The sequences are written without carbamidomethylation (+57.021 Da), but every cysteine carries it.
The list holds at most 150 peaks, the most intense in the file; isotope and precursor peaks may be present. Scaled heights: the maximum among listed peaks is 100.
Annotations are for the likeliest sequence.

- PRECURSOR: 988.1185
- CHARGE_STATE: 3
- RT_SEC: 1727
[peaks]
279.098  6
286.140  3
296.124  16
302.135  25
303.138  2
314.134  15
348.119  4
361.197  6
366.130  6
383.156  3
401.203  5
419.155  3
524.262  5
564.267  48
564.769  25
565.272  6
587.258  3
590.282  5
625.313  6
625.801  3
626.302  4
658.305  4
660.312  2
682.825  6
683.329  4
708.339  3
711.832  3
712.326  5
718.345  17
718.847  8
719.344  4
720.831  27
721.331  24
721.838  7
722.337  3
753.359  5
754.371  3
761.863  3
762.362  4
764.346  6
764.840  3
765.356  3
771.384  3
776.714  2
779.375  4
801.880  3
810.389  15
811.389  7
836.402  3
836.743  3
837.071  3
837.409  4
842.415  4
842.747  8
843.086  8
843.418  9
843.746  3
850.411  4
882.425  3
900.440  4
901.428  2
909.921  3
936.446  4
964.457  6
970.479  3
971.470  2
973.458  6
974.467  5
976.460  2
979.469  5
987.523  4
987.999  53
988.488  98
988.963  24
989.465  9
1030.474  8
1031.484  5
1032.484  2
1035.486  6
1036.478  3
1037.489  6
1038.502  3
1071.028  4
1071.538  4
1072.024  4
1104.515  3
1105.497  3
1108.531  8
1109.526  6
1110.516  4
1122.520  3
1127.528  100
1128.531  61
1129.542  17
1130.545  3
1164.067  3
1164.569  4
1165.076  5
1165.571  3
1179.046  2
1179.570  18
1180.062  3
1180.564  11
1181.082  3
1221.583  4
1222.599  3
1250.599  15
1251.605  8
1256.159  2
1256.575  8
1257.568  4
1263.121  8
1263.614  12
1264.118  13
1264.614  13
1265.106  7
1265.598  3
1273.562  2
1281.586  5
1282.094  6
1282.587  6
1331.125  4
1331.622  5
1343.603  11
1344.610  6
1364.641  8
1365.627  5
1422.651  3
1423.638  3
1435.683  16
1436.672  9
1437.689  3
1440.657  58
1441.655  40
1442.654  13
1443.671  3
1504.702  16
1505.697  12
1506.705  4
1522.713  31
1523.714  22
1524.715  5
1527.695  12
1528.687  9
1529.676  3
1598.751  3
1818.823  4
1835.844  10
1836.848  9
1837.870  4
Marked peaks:
mz,ion
361.197,y2
524.262,y3
625.313,y4
753.359,y5
810.389,y6
973.458,y7
1030.474,y8
1127.528,y9
564.267,y9(2+)
1256.575,y10
1343.603,y11
1440.657,y12
720.831,y12(2+)
1527.695,y13
764.346,y13(2+)
1281.586,y24(2+)
1331.125,y25(2+)
302.135,b3
401.203,b4
658.305,b7
771.384,b8
900.440,b9
1037.489,b10
1108.531,b11
1179.570,b12
590.282,b12(2+)
1250.599,b13
625.801,b13(2+)
1364.641,b14
682.825,b14(2+)
1435.683,b15
718.345,b15(2+)
1522.713,b16
761.863,b16(2+)
1835.844,b19
1105.497,b23(2+)
1422.651,y12-H2O
1423.638,y12-NH3
711.832,y12-H2O(2+)
712.326,y12-NH3(2+)
882.425,b9-H2O
1504.702,b16-H2O
801.880,b17-NH3(2+)
1818.823,b19-NH3
909.921,b19-NH3(2+)
1222.599,a13
286.140,VGE internal
296.124,PSE-H2O internal
314.134,PSE internal
303.138,b3 13C
564.769,y9(2+) 13C
565.272,y9(2+) 13C2
626.302,b13(2+) 13C
683.329,b14(2+) 13C
718.847,b15(2+) 13C
719.344,b15(2+) 13C2
721.331,y12(2+) 13C
721.838,y12(2+) 13C2
722.337,y12(2+) 13C3
762.362,b16(2+) 13C
811.389,y6 13C
974.467,y7 13C
1031.484,y8 13C
1032.484,y8 13C2
1109.526,b11 13C
1128.531,y9 13C
1129.542,y9 13C2
1130.545,y9 13C3
1180.564,b12 13C
1251.605,b13 13C
1257.568,y10 13C
1282.094,y24(2+) 13C
1282.587,y24(2+) 13C2
1331.622,y25(2+) 13C
1344.610,y11 13C
1441.655,y12 13C
1442.654,y12 13C2
1505.697,b16-H2O 13C
1506.705,b16-H2O 13C2
1523.714,b16 13C
1524.715,b16 13C2
1528.687,y13 13C
1836.848,b19 13C
Best match: SDVVGEALEHAAANASPSEPGYGQTYWR [0.90]
Modified residues: none
Calculated monoisotopic mass: 2961.3529 Da
Mass error: -6.5 ppm
Matched intensity: 67%
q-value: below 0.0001
Order taken from the database: S1-V3, G5-A7, W27-R28

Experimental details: The sample was prepared from Myxococcus xanthus. Sample conditions: material: cells; treatment: biotin 100 µM and cephalexin 35 µg/ml; time: 4 h; medium: 1% CTT liquid medium; extract: streptavidin enrichment of biotinylated proteins, on-bead tryptic digest. Proteins were digested with trypsin. Instrument and fragmentation method: Orbitrap Exploris 480, HCD.